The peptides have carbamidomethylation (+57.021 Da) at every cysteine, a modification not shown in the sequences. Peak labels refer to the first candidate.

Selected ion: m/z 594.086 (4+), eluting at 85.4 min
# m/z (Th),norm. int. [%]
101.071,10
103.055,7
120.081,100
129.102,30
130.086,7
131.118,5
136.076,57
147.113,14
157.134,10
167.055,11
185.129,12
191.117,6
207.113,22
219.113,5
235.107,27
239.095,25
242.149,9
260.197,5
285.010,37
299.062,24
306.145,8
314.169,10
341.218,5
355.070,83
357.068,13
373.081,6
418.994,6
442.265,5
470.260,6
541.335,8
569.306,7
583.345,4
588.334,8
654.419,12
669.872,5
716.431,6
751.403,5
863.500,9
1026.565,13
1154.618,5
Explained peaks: 147.113 -> y1 +K | 260.197 -> y2 +L | 588.334 -> y5 +EQA | 716.431 -> y6 +K | 863.500 -> y7 +F | 1026.565 -> y8 +Y | 1154.618 -> y9 +Q | 669.872 -> y11^2 +AL | 751.403 -> y12^2 +Y | 541.335 -> b5 | 654.419 -> b6 +I | 129.102 -> y1-H2O | 130.086 -> y1-NH3 | 442.265 -> y4-NH3 | 569.306 -> y9-NH3^2 | 157.134 -> int(AL-CO) | 185.129 -> int(AL) | 191.117 -> int(FA-CO) | 207.113 -> int(AY-CO) | 219.113 -> int(FA) | 235.107 -> int(AY) | 242.149 -> int(LQ) | 306.145 -> int(AYA) | 314.169 -> int(ALE) | 101.071 -> imm Q | 120.081 -> imm F | 136.076 -> imm Y
Putative peptide: VKALEIFAYALQYFKEQALK [very high]
Modifications: none
Formula: C115H177N25O29
Calculated monoisotopic mass: 2372.3144 Da
Share of listed intensity explained: 64%
Protein's organism: Mus musculus
Measured neutral mass: 2372.315 Da
Order not shown by the fragments: V1-E5, F7-A8, A10-L11, E16-A18

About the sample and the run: Sampled organism(s): Mus musculus. Digested with trypsin. The spectra were recorded on Q Exactive.